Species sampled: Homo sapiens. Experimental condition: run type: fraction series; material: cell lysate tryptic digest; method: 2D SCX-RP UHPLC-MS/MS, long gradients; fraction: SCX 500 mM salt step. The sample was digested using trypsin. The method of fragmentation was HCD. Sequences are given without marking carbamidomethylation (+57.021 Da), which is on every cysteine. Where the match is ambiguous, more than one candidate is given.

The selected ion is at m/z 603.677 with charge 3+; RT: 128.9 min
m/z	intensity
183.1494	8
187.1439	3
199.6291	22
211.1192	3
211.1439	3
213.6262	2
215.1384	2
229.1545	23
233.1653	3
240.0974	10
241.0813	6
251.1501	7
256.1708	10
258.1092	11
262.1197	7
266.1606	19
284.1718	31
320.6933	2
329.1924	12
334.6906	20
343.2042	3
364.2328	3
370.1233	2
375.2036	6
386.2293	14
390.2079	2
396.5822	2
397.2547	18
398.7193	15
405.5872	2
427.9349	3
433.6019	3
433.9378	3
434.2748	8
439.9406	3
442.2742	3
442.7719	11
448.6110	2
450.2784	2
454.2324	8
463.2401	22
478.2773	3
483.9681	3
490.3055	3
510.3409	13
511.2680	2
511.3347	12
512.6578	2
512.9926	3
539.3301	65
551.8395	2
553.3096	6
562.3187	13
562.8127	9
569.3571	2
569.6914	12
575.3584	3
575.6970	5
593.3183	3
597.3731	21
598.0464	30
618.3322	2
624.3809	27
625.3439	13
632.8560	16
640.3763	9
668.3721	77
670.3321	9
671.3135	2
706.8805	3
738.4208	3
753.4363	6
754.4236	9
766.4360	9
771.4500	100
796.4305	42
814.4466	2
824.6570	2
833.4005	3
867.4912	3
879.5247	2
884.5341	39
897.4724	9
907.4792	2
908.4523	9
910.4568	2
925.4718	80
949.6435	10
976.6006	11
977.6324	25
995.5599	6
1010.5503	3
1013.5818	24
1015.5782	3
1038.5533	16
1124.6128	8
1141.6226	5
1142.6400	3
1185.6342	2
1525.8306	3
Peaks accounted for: 284.1718 = y2, 397.2547 = y3, 510.3409 = y4, 624.3809 = y5, 771.4500 = y6, 386.2293 = y6^2+, 884.5341 = y7, 442.7719 = y7^2+, 1013.5818 = y8, 329.1924 = b3, 213.6262 = b4^2+, 539.3301 = b5, 668.3721 = b6, 334.6906 = b6^2+, 796.4305 = b7, 398.7193 = b7^2+, 925.4718 = b8, 463.2401 = b8^2+, 1038.5533 = b9, 1185.6342 = b10, 593.3183 = b10^2+, 706.8805 = b12^2+, 1525.8306 = b13, 266.1606 = y2-H2O, 754.4236 = y6-NH3, 995.5599 = y8-H2O, 1124.6128 = y9-NH3, 562.3187 = y9-H2O^2+, 562.8127 = y9-NH3^2+, 211.1192 = b2-NH3, 390.2079 = b7-NH3^2+, 908.4523 = b8-NH3, 454.2324 = b8-H2O^2+, 511.2680 = b9-NH3^2+, 511.3347 = a5, 640.3763 = a6, 897.4724 = a8, 183.1494 = int. PL-CO, 211.1439 = int. PL, 240.0974 = int. EQ-H2O, 251.1501 = int. LH, 258.1092 = int. EQ, 262.1197 = int. FN, 364.2328 = int. LLH, 375.2036 = int. IFN, 478.2773 = int. NLLH
Proposed peptide: ARTPLEQEIFNLLHK
Confidence: almost certain
Alternative assignments: none
PTMs: none; Chemical formula: C82H133N23O23; Monoisotopic mass: 1807.9945 Da; Share of listed intensity explained: 71%; Observed mass: 1808.009 Da; Residues the ladder does not order: A1-T3, H14-K15